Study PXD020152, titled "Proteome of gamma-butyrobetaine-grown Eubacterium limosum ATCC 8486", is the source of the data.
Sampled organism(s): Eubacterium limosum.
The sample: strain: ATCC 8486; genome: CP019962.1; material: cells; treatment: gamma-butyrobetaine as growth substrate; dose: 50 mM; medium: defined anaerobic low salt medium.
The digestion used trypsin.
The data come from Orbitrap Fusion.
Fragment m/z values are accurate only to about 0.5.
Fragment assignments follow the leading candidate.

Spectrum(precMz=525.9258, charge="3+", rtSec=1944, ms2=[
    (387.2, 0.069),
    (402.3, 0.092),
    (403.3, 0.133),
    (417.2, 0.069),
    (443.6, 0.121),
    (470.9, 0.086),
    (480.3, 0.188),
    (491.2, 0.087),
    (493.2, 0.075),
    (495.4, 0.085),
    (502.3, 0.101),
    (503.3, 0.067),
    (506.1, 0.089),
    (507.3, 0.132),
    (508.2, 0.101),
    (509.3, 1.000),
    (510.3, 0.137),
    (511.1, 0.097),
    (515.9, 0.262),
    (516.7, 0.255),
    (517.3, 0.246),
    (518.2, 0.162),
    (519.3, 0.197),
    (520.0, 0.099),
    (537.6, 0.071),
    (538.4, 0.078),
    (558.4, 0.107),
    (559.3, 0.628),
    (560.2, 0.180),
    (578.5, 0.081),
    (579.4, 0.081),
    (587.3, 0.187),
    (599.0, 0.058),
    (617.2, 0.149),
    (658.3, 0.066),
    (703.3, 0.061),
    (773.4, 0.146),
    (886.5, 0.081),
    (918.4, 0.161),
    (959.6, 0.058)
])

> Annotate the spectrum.
403.3	y3 +DLR
502.3	y4 +V
559.3	y5 +G
773.4	y7 +DV
387.2	y7^2
959.6	y8 +W
480.3	y8^2
617.2	b6
402.3	b7^2 +W
918.4	b8 +D
509.3	b9^2 +V
587.3	b11^2 +GV
578.5	b11-H2O^2
520.0	precursor-H2O^3
560.2	y5 iso1

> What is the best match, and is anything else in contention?
1. C(cam)TQGAVWDVGVDLR: confident

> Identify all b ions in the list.
b6, b7, b8, b9 and b11.

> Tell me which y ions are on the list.
y3, y4, y5, y7 and y8.